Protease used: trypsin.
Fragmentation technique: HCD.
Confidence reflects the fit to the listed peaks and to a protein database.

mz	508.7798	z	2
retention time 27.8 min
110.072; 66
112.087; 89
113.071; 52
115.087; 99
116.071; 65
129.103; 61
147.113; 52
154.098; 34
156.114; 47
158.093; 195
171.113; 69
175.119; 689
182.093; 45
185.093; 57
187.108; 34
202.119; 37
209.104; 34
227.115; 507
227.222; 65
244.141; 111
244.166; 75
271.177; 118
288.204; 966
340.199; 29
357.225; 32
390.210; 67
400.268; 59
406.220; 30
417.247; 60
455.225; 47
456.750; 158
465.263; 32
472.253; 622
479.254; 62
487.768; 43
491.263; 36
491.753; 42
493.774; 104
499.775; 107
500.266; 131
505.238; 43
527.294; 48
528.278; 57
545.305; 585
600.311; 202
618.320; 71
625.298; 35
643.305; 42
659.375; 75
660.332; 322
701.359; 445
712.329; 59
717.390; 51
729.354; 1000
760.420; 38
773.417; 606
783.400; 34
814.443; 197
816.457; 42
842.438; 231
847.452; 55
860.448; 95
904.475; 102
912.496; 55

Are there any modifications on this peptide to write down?
None to report.

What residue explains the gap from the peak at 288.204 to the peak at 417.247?
The spacing comes out at 129.043. That corresponds to glutamate (E), residue mass 129.043.

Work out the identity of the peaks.
175.119 y1 +R, 288.204 y2 +L, 417.247 y3 +E, 545.305 y4 +Q, 660.332 y5 +D, 773.417 y6 +L, 465.263 y7^2+ +R, 244.141 b2 +SR, 357.225 b3 +L, 472.253 b4 +D, 600.311 b5 +Q, 729.354 b6 +E, 842.438 b7 +L, 158.093 y1-NH3, 271.177 y2-NH3, 527.294 y4-H2O, 528.278 y4-NH3, 643.305 y5-NH3, 912.496 y7-NH3, 456.750 y7-NH3^2+, 227.115 b2-NH3, 340.199 b3-NH3, 455.225 b4-NH3, 712.329 b6-NH3, 701.359 a6, 814.443 a7, 499.775 precursor-H2O^2+, 500.266 precursor-NH3^2+, 112.087 imm(R-NH3)

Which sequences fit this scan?
1) SRLDQELR (99%)

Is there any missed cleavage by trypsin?
The peptide has 1, after R2.

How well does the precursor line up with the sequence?
+3.9 ppm, based on a calculated m/z of 508.7778.

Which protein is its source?
Small ribosomal subunit protein uS4 (rps9, Q6P5M3), residues 23 to 30.